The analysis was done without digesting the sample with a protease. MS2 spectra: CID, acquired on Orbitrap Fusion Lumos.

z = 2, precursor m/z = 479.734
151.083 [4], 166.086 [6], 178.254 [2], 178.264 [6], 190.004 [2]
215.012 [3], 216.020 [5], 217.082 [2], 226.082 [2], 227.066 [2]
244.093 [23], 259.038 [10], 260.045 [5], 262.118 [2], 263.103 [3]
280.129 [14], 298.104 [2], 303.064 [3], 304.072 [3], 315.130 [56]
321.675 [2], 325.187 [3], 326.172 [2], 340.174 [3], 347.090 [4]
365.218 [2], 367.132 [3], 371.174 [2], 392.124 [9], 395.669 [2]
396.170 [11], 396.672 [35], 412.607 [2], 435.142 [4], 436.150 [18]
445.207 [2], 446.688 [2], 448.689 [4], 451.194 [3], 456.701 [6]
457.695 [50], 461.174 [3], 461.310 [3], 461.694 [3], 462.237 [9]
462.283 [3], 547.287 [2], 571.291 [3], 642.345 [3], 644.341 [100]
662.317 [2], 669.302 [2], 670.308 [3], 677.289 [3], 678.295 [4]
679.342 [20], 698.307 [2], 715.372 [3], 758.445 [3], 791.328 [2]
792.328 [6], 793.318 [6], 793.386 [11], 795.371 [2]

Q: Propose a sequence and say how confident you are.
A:
  NEAPGPINF [very strong, 99%]

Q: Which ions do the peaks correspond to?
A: 166.086 y1, 226.082 b2-H2O, 227.066 b2-NH3, 244.093 b2, 262.118 y2-H2O, 263.103 y2-NH3, 280.129 y2, 298.104 b3-NH3, 315.130 b3, 325.187 PIN internal, 365.218 PGPI internal, 451.194 b5-H2O, 547.287 y5, 644.341 y6, 662.317 b7-NH3, 679.342 b7, 715.372 y7, 793.386 b8

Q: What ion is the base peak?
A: m/z 644.341 is y6: the last 6 residues (PGPINF), charge 1+.

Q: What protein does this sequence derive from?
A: Myosin regulatory light chain 12A (MYL12A, P19105), residues 74 to 82; it is shared, with other genes numbering 1.